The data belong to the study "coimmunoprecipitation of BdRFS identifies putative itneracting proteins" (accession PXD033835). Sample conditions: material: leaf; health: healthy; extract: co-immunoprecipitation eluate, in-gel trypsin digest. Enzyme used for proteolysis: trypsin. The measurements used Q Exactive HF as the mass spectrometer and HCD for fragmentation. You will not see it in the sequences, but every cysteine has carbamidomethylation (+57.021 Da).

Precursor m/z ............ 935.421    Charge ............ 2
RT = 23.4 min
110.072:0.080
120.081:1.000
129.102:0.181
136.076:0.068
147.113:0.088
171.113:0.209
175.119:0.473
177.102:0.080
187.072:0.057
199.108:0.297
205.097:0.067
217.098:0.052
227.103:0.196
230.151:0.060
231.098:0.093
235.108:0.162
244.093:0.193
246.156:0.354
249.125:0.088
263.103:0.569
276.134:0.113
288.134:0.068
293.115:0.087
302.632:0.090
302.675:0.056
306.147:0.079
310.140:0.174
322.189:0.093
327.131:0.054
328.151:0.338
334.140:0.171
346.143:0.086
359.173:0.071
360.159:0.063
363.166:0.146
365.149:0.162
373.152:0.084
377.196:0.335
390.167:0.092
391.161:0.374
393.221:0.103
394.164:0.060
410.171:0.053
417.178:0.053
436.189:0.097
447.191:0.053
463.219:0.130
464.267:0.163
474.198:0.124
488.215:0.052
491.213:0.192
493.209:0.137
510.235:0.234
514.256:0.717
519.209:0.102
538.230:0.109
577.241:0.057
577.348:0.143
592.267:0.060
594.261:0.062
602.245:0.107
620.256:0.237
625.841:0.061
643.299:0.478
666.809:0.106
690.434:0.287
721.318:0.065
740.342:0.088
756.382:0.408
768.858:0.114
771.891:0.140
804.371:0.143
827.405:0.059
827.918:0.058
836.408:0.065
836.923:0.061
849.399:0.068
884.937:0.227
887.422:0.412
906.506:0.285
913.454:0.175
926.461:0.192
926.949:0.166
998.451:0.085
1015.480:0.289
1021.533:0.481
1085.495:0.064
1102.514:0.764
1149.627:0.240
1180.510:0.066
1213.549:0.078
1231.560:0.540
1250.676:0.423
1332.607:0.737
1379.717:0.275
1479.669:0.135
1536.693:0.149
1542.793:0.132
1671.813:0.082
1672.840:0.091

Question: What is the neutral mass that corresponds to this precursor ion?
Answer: With 1.00728 as the proton mass, (m/z − 1.00728) × 2 = 1868.827 Da.

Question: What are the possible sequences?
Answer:
#1 FDAGFTESQMLEHMAR 99%

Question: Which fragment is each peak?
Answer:
  175.119 y1
  246.156 y2
  377.196 y3
  514.256 y4
  643.299 y5
  756.382 y6
  887.422 y7
  1015.480 y8
  1102.514 y9
  1231.560 y10
  1332.607 y11
  666.809 y11²⁺
  1479.669 y12
  740.342 y12²⁺
  1536.693 y13
  804.371 y14²⁺
  263.103 b2
  334.140 b3
  391.161 b4
  538.230 b5
  998.451 y8-NH3
  1085.495 y9-NH3
  1213.549 y10-H2O
  373.152 b4-H2O
  235.108 a2
  306.147 a3
  363.166 a4
  510.235 a5
  177.102 int. GF-CO
  187.072 int. DA
  205.097 int. GF
  231.098 int. TE
  244.093 int. DAG
  249.125 int. FT
  276.134 int. AGF
  110.072 Imm-H
  120.081 Imm-F

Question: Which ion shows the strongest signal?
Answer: m/z 120.081, ion Imm-F, the immonium ion of phenylalanine.

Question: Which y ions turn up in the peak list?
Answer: y1, y2, y3, y4, y5, y6, y7, y8, y9, y10, y11, y12, y13 and y14.

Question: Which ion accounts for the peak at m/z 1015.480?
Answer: m/z 1015.480 is y8: the last 8 residues (QMLEHMAR), charge 1+.

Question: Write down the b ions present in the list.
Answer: b2, b3, b4 and b5.